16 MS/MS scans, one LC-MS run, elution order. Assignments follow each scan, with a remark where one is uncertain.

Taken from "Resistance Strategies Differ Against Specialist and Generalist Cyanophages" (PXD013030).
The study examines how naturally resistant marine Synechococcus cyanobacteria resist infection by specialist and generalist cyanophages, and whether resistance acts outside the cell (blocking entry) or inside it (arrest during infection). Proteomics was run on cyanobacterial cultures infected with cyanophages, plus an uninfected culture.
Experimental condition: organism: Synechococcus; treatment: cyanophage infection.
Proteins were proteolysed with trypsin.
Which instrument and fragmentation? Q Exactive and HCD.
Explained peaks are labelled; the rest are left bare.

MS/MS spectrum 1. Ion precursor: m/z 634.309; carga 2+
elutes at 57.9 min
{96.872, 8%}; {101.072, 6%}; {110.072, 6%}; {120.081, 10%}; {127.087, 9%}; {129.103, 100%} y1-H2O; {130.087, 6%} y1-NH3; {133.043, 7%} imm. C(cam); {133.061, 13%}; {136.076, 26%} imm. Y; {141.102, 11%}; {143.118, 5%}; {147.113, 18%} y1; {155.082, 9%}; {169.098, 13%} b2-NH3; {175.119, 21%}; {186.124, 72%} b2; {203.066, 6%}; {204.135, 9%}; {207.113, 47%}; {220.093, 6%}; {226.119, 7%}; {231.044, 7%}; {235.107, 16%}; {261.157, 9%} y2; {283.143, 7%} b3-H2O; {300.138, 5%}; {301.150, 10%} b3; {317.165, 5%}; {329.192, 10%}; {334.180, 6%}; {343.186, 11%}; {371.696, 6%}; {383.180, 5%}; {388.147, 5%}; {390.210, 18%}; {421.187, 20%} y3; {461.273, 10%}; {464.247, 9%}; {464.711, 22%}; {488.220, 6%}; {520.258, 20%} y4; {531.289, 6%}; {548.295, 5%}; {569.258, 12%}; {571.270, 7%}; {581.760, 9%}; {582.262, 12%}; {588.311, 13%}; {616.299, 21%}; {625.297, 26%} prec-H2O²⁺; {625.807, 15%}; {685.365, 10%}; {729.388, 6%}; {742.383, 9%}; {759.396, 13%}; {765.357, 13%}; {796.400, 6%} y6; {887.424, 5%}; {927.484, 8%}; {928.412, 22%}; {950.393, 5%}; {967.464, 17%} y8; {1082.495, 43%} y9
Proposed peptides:
1. GKN[+0.9840]GNYIVC[+57.0215]NK (0.99)
Calculated mass: 1266.6027 Da
Share of listed intensity explained: 44%
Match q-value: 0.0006

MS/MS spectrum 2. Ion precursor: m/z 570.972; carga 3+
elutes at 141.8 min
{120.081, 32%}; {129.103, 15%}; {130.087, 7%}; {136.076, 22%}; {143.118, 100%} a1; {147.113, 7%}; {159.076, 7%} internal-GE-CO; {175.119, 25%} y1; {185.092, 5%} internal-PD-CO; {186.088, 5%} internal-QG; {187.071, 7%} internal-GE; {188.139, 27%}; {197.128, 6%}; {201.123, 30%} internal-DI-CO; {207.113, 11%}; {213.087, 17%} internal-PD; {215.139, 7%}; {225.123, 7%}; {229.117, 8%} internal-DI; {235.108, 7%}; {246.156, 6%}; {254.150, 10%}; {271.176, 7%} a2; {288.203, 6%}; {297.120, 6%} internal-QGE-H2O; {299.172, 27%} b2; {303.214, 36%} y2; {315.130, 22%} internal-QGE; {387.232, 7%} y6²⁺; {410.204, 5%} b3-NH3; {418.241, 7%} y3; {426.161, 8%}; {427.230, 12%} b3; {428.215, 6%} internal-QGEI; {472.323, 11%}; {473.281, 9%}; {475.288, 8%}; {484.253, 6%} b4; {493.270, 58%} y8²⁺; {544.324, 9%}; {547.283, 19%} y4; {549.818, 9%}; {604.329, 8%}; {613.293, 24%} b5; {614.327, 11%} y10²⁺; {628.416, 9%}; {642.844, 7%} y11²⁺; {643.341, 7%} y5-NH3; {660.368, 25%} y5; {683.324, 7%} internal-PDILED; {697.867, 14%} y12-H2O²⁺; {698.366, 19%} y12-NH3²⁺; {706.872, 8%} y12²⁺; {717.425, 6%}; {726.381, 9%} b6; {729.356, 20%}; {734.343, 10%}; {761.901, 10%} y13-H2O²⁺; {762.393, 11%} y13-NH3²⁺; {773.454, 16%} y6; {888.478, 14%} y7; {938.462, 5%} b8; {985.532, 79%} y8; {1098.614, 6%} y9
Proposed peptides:
1. [+57.0215]-IQQGEIPDILEDKR (0.70)

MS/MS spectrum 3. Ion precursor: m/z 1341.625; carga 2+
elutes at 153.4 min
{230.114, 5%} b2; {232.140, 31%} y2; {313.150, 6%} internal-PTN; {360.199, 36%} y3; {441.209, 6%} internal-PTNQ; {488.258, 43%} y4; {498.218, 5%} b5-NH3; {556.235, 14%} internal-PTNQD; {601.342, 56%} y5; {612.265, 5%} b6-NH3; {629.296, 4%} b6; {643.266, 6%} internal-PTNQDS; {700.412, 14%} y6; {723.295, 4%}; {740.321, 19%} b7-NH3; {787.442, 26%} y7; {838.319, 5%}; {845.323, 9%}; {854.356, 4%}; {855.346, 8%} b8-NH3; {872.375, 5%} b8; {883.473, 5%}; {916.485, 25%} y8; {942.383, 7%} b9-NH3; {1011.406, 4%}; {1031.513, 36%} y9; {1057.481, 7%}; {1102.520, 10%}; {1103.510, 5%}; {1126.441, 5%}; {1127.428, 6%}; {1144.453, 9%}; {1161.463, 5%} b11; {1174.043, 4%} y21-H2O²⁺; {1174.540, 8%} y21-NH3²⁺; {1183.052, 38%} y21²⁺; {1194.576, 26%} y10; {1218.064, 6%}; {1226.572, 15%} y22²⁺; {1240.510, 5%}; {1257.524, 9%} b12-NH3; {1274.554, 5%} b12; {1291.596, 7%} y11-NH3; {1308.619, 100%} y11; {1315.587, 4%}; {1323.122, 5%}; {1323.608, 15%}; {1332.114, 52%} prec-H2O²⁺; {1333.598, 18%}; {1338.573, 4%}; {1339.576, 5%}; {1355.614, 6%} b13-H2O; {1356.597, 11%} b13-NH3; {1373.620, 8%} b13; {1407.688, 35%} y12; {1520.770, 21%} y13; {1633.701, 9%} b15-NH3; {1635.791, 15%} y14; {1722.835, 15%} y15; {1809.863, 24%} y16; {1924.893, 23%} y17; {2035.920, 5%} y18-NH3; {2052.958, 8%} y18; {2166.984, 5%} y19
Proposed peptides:
1. QTSPTNQDSSDLVNYDESVLQQGR with an M+1 precursor (0.99)
Calculated mass: 2680.2212 Da
Share of listed intensity explained: 86%
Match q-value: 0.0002

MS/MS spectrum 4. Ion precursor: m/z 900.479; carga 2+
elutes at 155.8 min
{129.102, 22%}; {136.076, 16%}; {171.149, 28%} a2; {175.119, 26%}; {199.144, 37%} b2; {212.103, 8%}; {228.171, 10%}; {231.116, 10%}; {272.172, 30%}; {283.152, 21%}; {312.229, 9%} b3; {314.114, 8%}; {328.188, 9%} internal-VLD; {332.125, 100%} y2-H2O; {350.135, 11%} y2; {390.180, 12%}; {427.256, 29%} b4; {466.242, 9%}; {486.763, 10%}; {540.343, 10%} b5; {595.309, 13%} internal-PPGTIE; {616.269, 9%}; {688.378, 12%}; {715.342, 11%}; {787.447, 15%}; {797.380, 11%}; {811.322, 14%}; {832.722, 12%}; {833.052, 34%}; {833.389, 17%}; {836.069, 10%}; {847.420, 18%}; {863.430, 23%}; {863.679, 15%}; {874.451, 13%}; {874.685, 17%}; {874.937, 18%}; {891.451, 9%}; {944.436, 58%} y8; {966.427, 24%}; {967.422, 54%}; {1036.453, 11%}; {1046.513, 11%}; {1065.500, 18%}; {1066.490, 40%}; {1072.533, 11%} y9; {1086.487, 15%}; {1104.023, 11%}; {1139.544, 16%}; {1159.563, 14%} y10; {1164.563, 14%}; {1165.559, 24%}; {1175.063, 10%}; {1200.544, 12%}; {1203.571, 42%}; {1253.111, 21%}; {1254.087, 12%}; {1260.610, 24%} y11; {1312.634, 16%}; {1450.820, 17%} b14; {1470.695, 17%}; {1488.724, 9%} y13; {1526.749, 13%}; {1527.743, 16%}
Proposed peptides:
1. VVLDITSKPPGTIEW[+15.9949]E (0.75)

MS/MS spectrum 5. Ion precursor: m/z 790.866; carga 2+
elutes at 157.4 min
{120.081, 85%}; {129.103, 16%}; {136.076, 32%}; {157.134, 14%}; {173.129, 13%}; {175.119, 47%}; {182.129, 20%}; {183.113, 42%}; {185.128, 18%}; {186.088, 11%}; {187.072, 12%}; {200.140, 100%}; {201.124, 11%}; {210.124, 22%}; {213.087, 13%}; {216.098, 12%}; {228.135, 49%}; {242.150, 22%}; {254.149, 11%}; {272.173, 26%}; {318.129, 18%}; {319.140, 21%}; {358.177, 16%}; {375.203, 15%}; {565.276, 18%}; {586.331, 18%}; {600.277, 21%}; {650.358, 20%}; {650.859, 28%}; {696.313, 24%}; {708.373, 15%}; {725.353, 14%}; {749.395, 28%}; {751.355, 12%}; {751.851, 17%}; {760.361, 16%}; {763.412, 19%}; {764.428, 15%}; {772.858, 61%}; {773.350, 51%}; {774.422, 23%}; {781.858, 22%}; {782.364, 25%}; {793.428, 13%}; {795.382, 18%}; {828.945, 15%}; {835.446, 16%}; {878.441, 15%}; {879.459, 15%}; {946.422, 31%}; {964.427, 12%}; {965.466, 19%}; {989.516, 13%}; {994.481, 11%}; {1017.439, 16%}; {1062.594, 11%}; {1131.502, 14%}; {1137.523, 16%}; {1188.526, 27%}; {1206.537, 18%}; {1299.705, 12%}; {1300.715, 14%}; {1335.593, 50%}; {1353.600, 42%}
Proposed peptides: none found

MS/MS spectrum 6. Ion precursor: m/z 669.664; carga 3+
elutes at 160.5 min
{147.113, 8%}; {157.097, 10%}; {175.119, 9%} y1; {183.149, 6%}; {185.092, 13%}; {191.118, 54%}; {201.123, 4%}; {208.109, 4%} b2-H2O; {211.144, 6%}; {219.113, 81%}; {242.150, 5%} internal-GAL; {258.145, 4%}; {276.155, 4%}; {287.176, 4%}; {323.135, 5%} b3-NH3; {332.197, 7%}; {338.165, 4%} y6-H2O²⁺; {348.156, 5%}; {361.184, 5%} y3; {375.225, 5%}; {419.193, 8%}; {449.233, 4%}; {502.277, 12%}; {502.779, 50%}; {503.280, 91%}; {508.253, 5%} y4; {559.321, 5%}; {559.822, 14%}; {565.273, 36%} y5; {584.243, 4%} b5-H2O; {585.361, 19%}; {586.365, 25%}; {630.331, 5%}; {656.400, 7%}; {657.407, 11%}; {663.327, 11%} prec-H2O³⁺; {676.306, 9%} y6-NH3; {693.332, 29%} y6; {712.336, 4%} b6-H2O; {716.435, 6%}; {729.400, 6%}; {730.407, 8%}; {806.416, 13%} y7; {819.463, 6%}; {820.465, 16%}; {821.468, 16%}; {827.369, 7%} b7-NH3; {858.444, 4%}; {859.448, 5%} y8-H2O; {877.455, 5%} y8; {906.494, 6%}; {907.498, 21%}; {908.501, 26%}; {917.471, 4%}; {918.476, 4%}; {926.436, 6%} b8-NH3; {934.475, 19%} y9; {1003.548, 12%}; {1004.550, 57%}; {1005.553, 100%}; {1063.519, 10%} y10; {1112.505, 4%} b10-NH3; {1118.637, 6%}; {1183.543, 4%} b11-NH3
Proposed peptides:
1. QPNFDKNVEGALQGFGER with an M+1 precursor (0.98)
Calculated mass: 2004.9654 Da
Share of listed intensity explained: 21%
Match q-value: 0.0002

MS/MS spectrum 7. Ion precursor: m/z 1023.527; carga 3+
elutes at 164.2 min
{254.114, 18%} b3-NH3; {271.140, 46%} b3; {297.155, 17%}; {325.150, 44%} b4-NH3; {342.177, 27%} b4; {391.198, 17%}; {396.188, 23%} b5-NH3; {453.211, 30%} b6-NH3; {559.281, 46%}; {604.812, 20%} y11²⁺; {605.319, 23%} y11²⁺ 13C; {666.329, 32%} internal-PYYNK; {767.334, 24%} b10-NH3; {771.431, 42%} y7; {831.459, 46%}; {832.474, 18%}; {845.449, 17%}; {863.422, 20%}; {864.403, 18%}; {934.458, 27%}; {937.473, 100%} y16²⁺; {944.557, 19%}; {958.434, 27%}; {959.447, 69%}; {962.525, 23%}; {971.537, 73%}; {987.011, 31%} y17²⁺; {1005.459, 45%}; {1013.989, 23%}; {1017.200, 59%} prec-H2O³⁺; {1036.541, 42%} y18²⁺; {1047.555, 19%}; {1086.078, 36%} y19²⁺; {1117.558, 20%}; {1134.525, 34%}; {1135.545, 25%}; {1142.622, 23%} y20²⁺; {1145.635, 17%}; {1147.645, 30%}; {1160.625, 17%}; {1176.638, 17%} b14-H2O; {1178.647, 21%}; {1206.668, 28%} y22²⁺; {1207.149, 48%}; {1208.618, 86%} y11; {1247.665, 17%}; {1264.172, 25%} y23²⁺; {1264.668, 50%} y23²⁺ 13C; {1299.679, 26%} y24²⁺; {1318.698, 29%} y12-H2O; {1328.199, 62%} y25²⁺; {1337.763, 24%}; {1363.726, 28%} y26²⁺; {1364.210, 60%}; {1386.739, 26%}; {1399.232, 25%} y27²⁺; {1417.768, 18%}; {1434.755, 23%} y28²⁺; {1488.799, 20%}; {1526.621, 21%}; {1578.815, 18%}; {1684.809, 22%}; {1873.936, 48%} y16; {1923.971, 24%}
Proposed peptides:
1. QAAAAGADGALVVVPYYNKPPQDGLAAHFR with an M+1 precursor (0.55)
2. Q[+0.9840]AAAAGADGALVVVPYYNKPPQDGLAAHFR (0.30)
The 1 Da shift has two readings: isotope or deamidation.

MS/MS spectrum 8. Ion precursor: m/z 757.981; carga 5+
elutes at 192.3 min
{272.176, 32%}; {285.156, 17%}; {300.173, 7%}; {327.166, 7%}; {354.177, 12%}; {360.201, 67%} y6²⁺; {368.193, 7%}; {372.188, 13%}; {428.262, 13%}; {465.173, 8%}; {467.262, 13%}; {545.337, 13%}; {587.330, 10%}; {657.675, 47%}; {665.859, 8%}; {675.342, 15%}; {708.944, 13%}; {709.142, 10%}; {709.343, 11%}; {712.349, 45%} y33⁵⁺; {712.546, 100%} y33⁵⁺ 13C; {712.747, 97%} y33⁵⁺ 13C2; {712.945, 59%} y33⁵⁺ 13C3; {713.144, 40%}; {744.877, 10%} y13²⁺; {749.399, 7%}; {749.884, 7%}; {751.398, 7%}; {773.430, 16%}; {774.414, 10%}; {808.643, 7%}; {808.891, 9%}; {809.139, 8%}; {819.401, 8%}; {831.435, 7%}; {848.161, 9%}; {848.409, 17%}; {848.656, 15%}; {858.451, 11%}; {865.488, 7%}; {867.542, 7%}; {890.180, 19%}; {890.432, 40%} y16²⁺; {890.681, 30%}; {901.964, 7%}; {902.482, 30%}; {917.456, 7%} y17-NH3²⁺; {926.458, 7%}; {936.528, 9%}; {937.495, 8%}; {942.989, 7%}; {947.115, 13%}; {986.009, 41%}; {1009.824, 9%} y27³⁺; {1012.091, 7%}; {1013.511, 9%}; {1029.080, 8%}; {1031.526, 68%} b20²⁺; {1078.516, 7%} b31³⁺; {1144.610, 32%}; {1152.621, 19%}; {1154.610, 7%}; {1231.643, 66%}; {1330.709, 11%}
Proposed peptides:
1. LIPAGTGFSGFEEELQKEAGPHPDILSEDPAGYRR with an M+2 precursor (0.60)

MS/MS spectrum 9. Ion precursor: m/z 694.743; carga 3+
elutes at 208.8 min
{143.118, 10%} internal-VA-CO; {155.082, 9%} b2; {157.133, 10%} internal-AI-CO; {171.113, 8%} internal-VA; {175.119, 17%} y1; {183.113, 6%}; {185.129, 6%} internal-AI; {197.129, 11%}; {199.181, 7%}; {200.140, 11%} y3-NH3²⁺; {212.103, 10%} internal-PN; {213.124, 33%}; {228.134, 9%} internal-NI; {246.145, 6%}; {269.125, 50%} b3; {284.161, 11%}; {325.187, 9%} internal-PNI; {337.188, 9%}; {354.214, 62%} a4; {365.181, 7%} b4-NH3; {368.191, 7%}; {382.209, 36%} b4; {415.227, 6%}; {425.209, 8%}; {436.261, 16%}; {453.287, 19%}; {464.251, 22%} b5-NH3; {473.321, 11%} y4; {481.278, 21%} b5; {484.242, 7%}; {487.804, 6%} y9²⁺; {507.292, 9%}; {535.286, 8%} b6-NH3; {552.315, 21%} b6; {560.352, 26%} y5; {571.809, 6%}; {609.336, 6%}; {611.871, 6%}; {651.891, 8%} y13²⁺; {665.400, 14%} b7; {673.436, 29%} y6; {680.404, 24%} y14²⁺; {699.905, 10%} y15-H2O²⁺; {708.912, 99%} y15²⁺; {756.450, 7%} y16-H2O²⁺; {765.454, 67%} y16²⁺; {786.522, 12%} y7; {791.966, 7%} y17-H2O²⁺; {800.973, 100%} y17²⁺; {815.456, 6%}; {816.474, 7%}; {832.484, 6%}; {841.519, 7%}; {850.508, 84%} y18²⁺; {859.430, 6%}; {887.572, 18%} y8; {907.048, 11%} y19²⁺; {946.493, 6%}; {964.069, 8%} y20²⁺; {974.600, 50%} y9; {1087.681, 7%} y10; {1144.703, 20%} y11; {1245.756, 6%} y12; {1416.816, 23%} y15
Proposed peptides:
1. GPNIVAIGGGTGLSTLLSGLKR with an M+1 precursor (0.99)
Calculated mass: 2080.2004 Da
Share of listed intensity explained: 82%
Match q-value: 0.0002

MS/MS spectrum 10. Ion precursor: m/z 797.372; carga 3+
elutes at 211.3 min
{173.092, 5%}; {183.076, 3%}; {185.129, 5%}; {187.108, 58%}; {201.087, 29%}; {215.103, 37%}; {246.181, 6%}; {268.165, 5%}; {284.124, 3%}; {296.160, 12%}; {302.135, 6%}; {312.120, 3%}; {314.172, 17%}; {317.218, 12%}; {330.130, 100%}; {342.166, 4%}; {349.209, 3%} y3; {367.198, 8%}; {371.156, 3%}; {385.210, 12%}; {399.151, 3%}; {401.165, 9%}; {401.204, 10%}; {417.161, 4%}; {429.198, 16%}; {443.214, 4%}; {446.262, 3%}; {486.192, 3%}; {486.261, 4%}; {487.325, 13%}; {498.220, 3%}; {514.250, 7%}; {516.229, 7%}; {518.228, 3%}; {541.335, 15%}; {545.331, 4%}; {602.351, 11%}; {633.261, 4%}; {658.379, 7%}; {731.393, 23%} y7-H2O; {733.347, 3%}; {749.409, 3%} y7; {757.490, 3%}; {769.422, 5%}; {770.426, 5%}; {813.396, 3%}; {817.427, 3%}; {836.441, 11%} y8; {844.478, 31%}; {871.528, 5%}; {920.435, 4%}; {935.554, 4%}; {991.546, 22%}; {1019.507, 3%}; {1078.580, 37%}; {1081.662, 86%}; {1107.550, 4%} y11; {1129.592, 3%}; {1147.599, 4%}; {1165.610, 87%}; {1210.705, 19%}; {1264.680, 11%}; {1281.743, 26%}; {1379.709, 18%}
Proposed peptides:
1. FESGTGWPSFWDGVSSEAITTK with an M+1 precursor (0.45)

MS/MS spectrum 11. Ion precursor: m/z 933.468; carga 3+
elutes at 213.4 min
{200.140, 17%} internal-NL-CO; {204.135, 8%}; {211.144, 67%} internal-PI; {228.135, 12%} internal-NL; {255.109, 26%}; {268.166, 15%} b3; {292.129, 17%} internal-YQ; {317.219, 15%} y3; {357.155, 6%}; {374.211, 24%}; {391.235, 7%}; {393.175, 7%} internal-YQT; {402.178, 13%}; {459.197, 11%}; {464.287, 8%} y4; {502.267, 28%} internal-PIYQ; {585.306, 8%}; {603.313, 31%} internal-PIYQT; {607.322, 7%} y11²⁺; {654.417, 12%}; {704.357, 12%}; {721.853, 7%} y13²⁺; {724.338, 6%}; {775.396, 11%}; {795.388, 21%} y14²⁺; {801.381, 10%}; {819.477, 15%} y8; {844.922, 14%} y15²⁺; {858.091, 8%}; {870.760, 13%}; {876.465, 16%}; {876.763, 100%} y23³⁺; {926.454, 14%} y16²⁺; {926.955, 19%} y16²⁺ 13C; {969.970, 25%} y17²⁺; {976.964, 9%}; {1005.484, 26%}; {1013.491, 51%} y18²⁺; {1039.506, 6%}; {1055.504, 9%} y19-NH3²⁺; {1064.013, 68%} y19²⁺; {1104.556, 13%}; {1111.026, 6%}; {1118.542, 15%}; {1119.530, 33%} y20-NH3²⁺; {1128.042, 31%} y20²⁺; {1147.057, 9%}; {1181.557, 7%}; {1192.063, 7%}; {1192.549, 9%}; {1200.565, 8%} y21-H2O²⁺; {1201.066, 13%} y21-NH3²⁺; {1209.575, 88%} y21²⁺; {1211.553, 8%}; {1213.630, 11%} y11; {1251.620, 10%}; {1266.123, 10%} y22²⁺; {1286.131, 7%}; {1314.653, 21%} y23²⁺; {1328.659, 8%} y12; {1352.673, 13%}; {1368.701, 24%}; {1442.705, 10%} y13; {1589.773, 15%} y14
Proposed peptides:
1. AVPIYQTSSYVFNDAEH[+57.0215]GANLFGLK (0.60)
2. AVPIYQTSSYVFNDAE[+57.0215]HGANLFGLK (0.15)
The peaks do not settle the modification site.

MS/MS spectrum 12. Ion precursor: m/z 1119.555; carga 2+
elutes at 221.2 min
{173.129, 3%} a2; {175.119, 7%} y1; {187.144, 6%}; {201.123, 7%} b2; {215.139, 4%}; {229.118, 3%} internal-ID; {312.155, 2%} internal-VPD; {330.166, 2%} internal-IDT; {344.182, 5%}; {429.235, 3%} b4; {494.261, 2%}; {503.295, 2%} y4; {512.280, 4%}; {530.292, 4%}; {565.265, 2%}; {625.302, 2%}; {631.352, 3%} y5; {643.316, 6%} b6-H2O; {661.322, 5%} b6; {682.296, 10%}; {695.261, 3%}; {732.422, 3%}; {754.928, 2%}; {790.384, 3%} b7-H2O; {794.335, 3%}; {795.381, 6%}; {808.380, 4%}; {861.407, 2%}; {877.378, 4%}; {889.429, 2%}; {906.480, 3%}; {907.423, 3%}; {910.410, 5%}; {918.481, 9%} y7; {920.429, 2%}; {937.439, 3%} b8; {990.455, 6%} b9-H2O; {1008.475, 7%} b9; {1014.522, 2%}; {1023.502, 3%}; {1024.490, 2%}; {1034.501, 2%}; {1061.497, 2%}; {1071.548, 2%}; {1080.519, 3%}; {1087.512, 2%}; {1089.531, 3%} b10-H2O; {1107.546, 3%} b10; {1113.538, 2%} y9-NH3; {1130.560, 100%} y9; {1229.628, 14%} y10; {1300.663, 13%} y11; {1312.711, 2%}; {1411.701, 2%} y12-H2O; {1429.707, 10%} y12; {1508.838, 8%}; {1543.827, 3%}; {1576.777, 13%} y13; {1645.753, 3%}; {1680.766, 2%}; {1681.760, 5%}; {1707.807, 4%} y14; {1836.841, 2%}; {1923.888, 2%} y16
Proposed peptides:
1. TVIDTMFEAVPDWTQTQVR with an M+1 precursor (0.99)
Calculated mass: 2236.0834 Da
Share of listed intensity explained: 66%
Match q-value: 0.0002

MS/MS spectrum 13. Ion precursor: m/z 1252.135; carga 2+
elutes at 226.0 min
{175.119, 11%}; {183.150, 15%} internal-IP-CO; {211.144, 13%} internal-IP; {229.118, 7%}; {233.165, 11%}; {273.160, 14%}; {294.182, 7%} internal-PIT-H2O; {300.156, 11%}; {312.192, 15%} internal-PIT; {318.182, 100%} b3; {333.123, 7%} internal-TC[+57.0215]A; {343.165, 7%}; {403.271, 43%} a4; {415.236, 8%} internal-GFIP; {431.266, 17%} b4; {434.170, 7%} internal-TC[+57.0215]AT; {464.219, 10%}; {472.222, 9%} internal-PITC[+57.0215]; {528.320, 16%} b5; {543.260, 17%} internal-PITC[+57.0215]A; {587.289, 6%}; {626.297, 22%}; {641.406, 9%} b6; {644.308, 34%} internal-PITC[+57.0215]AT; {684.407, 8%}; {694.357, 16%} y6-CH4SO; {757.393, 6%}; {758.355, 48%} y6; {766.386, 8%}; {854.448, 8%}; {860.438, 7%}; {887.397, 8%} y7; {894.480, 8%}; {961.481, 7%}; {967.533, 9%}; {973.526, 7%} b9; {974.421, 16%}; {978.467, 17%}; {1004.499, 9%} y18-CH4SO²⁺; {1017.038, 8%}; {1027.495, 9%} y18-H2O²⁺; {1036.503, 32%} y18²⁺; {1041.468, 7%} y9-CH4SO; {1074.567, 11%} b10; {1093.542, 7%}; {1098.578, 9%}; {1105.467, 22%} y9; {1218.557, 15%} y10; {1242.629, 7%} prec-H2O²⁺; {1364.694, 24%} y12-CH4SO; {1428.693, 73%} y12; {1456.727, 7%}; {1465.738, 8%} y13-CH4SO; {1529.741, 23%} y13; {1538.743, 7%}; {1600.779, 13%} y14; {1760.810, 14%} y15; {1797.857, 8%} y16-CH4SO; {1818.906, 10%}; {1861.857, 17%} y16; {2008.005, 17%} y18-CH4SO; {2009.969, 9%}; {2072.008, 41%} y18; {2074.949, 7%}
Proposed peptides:
1. IGFIPITC[+57.0215]ATPIIMSEPM[+15.9949]GFYK with an M+1 precursor (0.95)
Calculated mass: 2501.2408 Da
Share of listed intensity explained: 74%
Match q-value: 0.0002

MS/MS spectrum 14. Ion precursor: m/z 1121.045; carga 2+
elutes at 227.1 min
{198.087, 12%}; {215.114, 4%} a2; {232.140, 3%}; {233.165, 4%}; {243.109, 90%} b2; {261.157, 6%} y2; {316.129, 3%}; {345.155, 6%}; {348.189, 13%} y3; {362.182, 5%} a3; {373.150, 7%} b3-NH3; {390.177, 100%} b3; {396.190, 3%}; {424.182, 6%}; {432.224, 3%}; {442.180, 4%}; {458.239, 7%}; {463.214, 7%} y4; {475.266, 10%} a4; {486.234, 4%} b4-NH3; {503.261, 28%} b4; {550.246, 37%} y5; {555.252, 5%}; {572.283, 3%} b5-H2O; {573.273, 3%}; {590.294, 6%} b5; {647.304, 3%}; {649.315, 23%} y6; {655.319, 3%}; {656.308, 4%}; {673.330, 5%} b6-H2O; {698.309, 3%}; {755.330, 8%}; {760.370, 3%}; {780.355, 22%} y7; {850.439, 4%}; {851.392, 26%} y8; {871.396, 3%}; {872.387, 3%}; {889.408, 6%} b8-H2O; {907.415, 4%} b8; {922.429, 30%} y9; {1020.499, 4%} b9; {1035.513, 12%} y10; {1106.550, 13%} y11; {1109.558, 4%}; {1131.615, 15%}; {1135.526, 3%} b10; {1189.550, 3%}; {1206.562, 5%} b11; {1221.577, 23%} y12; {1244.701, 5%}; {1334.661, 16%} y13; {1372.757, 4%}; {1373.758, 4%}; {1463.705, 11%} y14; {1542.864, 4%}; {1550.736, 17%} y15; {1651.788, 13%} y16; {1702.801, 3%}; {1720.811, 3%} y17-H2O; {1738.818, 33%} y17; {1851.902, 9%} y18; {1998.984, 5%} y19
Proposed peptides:
1. [+57.0215]-GQFISTSEIDALAAMVSDSNK (0.50)

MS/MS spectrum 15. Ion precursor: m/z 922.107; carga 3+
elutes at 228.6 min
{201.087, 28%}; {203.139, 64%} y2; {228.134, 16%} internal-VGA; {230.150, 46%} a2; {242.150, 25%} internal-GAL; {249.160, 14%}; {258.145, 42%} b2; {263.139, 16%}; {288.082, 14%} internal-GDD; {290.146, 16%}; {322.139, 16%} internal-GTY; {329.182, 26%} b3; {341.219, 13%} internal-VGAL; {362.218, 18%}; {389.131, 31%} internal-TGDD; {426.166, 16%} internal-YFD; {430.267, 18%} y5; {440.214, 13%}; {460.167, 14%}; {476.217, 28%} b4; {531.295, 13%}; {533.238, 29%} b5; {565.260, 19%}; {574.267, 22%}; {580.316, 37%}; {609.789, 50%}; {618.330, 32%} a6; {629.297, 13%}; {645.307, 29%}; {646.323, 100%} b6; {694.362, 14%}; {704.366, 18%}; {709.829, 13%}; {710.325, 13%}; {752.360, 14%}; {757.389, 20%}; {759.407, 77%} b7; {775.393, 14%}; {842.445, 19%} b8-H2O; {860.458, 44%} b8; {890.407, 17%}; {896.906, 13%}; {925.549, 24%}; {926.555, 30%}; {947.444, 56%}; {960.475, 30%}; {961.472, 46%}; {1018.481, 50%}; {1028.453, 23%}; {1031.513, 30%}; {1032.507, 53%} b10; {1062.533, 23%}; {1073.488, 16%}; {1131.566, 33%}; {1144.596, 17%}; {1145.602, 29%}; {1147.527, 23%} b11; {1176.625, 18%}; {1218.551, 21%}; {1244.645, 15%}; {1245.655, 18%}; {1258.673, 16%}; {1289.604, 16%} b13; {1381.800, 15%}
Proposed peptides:
1. [+57.0215]-TVAM[+15.9949]GLLTGDDAAEAGTYFDYVVGALA (0.75)

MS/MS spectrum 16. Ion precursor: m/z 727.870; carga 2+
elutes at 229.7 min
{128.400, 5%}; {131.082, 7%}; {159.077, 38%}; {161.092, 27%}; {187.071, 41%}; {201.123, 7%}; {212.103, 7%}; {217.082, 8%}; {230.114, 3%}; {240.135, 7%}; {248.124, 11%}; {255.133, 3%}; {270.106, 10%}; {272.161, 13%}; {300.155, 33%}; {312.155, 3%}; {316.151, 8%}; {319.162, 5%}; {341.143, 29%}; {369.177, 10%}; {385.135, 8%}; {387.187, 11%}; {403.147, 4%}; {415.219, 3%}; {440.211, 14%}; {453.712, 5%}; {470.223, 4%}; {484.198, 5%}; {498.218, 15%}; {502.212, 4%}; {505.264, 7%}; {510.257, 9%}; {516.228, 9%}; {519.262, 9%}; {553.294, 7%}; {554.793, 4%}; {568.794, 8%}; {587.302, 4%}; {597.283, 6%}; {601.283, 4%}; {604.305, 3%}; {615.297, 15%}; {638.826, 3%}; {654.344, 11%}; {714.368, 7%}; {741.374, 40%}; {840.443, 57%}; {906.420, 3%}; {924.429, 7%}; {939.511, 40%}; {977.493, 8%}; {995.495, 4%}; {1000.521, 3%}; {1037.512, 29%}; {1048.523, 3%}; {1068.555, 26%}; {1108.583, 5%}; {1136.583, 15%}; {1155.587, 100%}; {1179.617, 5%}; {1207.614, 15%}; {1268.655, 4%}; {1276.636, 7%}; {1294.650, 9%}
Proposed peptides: no reliable match